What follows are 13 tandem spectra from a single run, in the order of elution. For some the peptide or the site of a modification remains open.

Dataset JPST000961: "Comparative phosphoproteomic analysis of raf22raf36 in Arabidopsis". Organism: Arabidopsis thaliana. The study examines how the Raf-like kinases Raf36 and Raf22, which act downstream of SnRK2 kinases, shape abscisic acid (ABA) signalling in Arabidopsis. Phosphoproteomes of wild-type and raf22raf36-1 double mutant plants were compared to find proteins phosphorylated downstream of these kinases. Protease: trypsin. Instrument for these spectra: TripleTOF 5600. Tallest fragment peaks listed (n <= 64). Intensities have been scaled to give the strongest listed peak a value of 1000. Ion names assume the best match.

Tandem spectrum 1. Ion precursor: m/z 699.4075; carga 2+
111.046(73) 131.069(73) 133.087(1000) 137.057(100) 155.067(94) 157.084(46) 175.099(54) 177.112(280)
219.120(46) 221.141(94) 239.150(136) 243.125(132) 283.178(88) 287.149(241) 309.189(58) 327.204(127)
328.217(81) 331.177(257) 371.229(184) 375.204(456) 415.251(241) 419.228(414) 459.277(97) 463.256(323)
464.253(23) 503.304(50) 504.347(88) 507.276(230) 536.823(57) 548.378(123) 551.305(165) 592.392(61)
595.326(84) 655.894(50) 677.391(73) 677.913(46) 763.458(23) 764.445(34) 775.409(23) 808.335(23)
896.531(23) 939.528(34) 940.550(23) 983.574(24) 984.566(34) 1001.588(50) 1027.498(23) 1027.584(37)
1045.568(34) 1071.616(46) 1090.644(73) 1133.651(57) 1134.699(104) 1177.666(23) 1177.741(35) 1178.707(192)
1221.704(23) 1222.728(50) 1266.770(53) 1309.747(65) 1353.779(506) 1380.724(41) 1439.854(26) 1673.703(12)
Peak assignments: nothing assigned
Match: unassigned

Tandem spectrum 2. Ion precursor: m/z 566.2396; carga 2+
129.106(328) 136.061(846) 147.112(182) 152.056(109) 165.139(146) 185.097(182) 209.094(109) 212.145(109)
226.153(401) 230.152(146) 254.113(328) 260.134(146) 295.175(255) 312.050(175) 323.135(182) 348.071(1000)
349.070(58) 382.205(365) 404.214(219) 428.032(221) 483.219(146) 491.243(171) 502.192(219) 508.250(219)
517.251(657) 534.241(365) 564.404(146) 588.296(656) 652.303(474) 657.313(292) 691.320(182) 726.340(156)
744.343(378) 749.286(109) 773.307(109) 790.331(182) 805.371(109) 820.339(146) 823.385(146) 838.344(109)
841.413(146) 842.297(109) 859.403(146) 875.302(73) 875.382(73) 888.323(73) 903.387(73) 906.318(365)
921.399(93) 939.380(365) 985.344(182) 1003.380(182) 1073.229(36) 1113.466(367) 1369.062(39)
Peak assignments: 147.112: y1 | 652.303: y6 | 906.318: y8 | 1003.380: y9 | 502.192: y9(2+) | 226.153: b2 | 838.344: b8 | 404.214: y4-CH4SO | 491.243: y5-CH4SO | 588.296: y6-CH4SO | 888.323: y8-H2O | 939.380: y9-CH4SO | 295.175: b3-H2O | 382.205: b4-H3PO4 | 820.339: b8-H2O | 517.251: precursor-H3PO4(2+) | 534.241: precursor-CH4SO(2+)
Match: KPSS(ph)PSSSM(ox)K (confidence 0.65) / KPS(ph)SPSSSM(ox)K (confidence 0.35)

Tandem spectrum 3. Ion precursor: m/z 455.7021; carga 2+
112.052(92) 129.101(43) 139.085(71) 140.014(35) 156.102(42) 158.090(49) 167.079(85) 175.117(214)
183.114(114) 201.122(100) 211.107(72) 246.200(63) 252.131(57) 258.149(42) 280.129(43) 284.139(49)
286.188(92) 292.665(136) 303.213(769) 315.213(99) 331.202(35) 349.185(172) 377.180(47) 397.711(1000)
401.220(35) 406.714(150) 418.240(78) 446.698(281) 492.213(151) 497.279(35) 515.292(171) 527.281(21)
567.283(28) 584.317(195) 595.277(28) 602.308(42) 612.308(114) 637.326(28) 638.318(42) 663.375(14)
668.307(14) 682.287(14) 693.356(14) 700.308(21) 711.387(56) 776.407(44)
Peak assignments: 175.117: y1 | 303.213: y2 | 418.240: y3 | 515.292: y4 | 258.149: y4(2+) | 682.287: y5 | 158.090: y1-NH3 | 286.188: y2-NH3 | 497.279: y4-H2O | 584.317: y5-H3PO4 | 292.665: y5-H3PO4(2+) | 211.107: b2-H2O | 638.318: b6-H3PO4 | 201.122: a2 | 406.714: precursor-H3PO4(2+) | 446.698: precursor-H2O(2+)
Match: EVS(ph)PDKR (confidence 0.90)

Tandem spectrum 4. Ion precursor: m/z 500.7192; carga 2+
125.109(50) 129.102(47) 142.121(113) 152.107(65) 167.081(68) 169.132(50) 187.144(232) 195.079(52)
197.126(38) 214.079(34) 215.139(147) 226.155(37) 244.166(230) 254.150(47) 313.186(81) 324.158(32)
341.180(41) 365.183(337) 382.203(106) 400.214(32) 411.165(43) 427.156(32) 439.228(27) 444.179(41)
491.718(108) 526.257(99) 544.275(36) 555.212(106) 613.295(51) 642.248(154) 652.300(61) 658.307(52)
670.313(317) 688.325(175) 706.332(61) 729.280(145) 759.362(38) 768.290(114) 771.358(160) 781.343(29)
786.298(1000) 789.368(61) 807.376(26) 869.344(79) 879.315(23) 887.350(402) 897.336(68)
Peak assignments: 244.166: y2 | 411.165: y3 | 555.212: y5 | 642.248: y6 | 729.280: y7 | 786.298: y8 | 887.350: y9 | 444.179: y9(2+) | 215.139: b2 | 129.102: y1-H2O | 226.155: y2-H2O | 313.186: y3-H3PO4 | 400.214: y4-H3PO4 | 544.275: y6-H3PO4 | 688.325: y8-H3PO4 | 768.290: y8-H2O | 789.368: y9-H3PO4 | 869.344: y9-H2O | 197.126: b2-H2O | 254.150: b3-H2O | 341.180: b4-H2O | 187.144: a2 | 491.718: precursor-H2O(2+)
Match: LTGSSGSS(ph)PK (confidence 0.98)

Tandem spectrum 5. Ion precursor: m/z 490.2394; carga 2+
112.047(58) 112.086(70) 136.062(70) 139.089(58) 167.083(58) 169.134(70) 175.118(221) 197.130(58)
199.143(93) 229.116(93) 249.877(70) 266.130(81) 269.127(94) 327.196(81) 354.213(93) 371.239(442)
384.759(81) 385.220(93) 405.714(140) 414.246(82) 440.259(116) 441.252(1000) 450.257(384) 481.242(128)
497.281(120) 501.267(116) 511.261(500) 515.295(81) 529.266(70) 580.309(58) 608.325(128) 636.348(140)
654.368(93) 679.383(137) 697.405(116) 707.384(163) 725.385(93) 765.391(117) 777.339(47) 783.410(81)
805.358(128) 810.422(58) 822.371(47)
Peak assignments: 175.118: y1 | 371.239: y3 | 229.116: b2 | 385.220: b3 | 805.358: b7 | 354.213: y3-NH3 | 440.259: y4-H3PO4 | 497.281: y5-H3PO4 | 327.196: y6-H3PO4(2+) | 511.261: b5-H3PO4 | 707.384: b7-H3PO4 | 441.252: precursor-H3PO4(2+) | 169.134: int. PV-CO | 197.130: int. PV | 112.086: immonium R-NH3
Match: VERGS(ph)PVR (confidence 0.90)

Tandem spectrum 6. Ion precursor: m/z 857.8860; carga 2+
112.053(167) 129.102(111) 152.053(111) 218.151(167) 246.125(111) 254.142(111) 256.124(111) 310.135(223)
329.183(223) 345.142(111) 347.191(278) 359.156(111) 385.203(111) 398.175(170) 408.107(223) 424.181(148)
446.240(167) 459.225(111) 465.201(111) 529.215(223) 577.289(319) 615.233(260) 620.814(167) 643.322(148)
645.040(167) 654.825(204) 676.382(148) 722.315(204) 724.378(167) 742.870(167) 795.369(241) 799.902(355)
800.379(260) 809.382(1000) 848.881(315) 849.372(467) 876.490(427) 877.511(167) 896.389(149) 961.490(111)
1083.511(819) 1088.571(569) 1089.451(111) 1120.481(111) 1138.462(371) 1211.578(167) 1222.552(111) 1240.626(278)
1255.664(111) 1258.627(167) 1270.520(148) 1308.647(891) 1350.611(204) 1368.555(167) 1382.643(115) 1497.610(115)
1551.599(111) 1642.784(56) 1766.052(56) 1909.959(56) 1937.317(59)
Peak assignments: 218.151: y2 | 347.191: y3 | 676.382: y6 | 876.490: y8 | 1088.571: y10 | 742.870: y13(2+) | 800.379: y14(2+) | 359.156: b3 | 1138.462: b10 | 1368.555: b12 | 1497.610: b13 | 129.102: y1-H2O | 329.183: y3-H2O | 1258.627: y12-H3PO4 | 529.215: b5-H3PO4 | 1551.599: b14-NH3 | 848.881: precursor-H2O(2+) | 849.372: precursor-NH3(2+) | 459.225: int. VMVE
Match: DDKTS(ph)PDSIVMVEAK (confidence 0.60) / DDKT(ph)SPDSIVMVEAK (confidence 0.40)

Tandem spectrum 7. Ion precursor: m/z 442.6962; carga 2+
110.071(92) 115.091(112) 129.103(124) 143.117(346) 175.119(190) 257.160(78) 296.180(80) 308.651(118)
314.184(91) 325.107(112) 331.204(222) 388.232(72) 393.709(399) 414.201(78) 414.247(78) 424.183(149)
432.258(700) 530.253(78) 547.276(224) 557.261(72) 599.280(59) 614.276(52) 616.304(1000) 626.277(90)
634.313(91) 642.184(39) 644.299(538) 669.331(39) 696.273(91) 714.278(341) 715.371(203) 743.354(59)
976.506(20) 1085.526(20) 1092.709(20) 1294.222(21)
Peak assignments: 175.119: y1 | 331.204: y3 | 432.258: y4 | 547.276: y5 | 714.278: y6 | 257.160: y2-NH3 | 314.184: y3-NH3 | 414.247: y4-H2O | 530.253: y5-NH3 | 616.304: y6-H3PO4 | 696.273: y6-H2O | 308.651: y6-H3PO4(2+) | 715.371: y7-H3PO4 | 143.117: a2 | 393.709: precursor-H3PO4(2+)
Match: AVS(ph)DTGVR (confidence 0.99)

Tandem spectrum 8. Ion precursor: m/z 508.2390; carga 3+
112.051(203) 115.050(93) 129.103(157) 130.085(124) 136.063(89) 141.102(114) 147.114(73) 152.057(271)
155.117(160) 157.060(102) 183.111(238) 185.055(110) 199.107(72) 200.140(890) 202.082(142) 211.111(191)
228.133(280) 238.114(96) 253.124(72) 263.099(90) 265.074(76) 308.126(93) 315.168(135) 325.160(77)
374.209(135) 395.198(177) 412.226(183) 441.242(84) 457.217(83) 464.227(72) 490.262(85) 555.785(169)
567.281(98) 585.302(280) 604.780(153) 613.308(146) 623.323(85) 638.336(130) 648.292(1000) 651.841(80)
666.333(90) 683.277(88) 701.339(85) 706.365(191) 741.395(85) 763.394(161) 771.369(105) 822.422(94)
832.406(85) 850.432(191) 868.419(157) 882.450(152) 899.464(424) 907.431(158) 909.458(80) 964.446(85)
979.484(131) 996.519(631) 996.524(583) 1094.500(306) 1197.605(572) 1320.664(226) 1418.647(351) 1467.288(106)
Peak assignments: 147.114: y1 | 683.277: y6 | 1094.500: y10 | 604.780: y11(2+) | 648.292: y12(2+) | 228.133: b2 | 315.168: b3 | 129.103: y1-H2O | 130.085: y1-NH3 | 374.209: y4-H3PO4 | 585.302: y6-H3PO4 | 741.395: y7-H3PO4 | 899.464: y9-H3PO4 | 996.524: y10-H3PO4 | 555.785: y11-H3PO4(2+) | 1197.605: y12-H3PO4 | 211.111: b2-NH3 | 666.333: b7-H2O | 822.422: b8-H2O | 200.140: a2 | 202.082: int. SN | 623.323: int. PSARPN
Match: NLSNPSARPNTGS(ph)K (confidence 0.75) / NLSNPSARPNT(ph)GSK (confidence 0.25)

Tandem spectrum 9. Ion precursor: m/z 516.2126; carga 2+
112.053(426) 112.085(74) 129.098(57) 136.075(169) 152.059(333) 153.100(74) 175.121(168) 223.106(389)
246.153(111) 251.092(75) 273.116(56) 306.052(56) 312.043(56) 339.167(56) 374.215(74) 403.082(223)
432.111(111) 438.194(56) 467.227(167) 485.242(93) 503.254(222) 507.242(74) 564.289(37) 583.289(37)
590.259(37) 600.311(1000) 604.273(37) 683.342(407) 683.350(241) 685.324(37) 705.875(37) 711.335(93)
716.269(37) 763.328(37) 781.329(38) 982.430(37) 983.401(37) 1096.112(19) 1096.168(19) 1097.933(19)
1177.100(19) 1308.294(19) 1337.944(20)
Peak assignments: 175.121: y1 | 246.153: y2 | 374.215: y3 | 503.254: y4 | 600.311: y5 | 781.329: y6 | 432.111: b3 | 485.242: y4-H2O | 583.289: y5-NH3 | 683.350: y6-H3PO4 | 763.328: y6-H2O | 223.106: a2 | 467.227: precursor-H3PO4(2+) | 136.075: immonium Y
Match: SYT(ph)PEQAR (confidence 0.98)

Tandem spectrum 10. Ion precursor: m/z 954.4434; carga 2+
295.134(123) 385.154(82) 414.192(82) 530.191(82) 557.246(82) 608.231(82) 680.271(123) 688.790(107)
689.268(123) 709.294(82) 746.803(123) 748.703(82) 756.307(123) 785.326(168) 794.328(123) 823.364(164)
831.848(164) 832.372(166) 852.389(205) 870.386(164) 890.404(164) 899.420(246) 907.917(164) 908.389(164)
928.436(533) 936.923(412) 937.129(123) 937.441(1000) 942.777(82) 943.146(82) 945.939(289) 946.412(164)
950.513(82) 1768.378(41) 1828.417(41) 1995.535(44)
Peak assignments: nothing assigned
Match: no confident match

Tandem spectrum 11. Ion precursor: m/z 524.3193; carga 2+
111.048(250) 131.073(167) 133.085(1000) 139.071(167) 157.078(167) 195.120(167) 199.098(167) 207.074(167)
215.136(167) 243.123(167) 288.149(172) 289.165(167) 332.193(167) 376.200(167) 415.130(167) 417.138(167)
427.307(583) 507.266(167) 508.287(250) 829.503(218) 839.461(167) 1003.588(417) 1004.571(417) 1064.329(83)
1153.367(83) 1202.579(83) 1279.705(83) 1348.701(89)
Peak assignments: nothing assigned
Match: no peptide assigned

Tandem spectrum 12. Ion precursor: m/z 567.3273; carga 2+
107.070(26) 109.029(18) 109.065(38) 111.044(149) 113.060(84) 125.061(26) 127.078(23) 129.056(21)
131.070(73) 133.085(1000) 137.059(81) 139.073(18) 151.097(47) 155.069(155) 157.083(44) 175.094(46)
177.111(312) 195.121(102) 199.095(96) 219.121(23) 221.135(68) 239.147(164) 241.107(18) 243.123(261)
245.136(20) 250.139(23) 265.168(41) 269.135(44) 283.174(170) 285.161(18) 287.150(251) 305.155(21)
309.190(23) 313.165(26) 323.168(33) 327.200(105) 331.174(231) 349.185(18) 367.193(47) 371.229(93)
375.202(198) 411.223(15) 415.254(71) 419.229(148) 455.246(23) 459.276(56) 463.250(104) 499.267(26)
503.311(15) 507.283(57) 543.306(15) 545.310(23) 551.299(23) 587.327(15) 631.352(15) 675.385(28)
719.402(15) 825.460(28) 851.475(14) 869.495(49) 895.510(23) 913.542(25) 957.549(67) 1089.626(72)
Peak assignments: nothing assigned
Match: unknown

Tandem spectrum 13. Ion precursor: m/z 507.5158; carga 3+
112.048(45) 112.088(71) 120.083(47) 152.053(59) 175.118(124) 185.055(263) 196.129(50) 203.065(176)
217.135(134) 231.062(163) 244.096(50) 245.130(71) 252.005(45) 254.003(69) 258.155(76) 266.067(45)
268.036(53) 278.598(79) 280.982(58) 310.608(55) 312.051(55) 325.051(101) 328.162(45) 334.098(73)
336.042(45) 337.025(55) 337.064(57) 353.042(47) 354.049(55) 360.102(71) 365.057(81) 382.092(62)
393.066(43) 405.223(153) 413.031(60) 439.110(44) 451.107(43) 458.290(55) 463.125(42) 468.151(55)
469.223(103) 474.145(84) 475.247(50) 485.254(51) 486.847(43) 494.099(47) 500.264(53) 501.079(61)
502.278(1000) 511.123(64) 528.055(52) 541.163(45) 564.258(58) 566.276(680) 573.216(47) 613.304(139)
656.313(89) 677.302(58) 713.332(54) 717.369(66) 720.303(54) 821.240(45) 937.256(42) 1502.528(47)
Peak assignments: nothing assigned
Match: unidentified